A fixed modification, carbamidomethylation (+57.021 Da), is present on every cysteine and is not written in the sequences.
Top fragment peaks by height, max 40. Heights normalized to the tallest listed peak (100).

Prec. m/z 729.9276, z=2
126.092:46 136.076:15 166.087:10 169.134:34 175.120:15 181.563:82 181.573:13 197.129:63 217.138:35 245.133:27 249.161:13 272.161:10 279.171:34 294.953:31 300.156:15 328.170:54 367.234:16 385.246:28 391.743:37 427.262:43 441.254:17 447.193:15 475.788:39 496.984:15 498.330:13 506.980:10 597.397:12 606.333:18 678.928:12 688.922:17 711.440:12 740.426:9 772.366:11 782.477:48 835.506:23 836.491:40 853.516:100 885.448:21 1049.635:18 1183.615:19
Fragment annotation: b8 853.516, b2-H2O 197.129, int(PVM) 328.170, b7 782.477, imm(K(ac)-NH3) 126.092, b8(2+) 427.262, b8-NH3 836.491, b9(2+) 475.788, b7(2+) 391.743, int(ML-CO) 217.138, y2 279.171, b3 385.246, int(ML) 245.133, b8-H2O 835.506, b10 1049.635, y5 606.333, int(PVML) 441.254, b3-H2O 367.234, b4 498.330, b5 597.397, b6 711.440, y1 166.087, int(TK[Acetyl]) 272.161
Best hit: LTK[Acetyl]LVNAAPVMLF
P(correct): 0.99
Mods: acetylation on K3
Formula: C69H115N15O17S
Calculated monoisotopic mass: 1457.8316 Da
Precursor mass error: +6.2 ppm
Intensity explained: 68%
Bonds covered: 10 of 12
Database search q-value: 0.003
Source protein: Monothiol glutaredoxin-3 (GRX3, Q03835)
Position in protein: 154-166
Observed mass: 1457.841 Da
Peptide ends: one end was not made by the enzyme
Order not shown by the fragments: L1-K3

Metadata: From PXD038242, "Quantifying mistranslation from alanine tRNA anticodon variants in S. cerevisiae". The material is from Saccharomyces cerevisiae. Recorded for this sample: material: cells; medium: medium lacking leucine and uracil. For digestion, trypsin was used. Instrument used: Orbitrap Eclipse. Fragmentation used: HCD.